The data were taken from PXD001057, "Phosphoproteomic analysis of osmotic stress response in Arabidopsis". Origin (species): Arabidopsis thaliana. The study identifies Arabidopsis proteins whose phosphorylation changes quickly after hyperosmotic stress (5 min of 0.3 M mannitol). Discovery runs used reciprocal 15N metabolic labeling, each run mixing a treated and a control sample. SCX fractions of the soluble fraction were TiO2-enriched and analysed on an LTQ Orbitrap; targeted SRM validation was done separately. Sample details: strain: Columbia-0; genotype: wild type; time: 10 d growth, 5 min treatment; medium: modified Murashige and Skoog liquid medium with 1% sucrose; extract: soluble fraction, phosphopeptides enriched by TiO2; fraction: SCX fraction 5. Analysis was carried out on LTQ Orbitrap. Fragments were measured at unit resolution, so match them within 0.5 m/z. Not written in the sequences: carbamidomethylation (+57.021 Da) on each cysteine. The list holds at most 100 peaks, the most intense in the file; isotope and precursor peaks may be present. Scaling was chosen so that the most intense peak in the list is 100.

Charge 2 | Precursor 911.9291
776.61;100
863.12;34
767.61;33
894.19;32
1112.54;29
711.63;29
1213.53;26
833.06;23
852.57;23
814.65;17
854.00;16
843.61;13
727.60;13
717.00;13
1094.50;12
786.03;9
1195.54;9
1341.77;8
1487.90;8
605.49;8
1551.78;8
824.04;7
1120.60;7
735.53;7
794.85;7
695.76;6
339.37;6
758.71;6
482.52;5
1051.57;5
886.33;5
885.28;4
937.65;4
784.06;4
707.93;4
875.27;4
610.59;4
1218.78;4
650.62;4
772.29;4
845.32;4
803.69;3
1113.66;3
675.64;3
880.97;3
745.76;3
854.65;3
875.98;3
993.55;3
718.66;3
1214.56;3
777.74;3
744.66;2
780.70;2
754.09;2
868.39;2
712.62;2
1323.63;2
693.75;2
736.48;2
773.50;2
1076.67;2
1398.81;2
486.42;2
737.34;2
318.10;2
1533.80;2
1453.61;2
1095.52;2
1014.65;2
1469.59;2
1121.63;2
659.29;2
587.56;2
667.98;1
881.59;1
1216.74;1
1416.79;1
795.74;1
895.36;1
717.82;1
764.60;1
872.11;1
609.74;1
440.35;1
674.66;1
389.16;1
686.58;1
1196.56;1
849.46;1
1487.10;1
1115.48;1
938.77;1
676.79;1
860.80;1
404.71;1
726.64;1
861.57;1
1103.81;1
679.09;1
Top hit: SALPLKTPENS[Phospho]PTATDT (0.99)
Monoisotopic mass: 1821.8397 Da
Error: +2.1 ppm
Neutral mass: 1821.844 Da
Annotation:
m/z 482.52: b5
m/z 605.49: y6
m/z 610.59: b6
m/z 711.63: b7
m/z 712.62: b7 M+1
m/z 727.60: y14-H3PO4++
m/z 767.61: y14-H2O++
m/z 772.29: y7
m/z 776.61: y14++
m/z 780.70: a8
m/z 784.06: y15-H3PO4++
m/z 786.03: b15-H2O++
m/z 803.69: b16-H3PO4++
m/z 833.06: y15++
m/z 843.61: b16-H2O++
m/z 852.57: b16++
m/z 863.12: prec-H3PO4++
m/z 937.65: b9
m/z 938.77: b9 M+1
m/z 1014.65: y10-H3PO4
m/z 1094.50: y10-H2O
m/z 1112.54: y10
m/z 1113.66: y10 M+1
m/z 1195.54: y11-H2O
m/z 1213.53: y11
m/z 1214.56: y11 M+1
m/z 1218.78: b11
m/z 1323.63: y12-H2O
m/z 1341.77: y12
m/z 1487.90: b14
m/z 1551.78: y14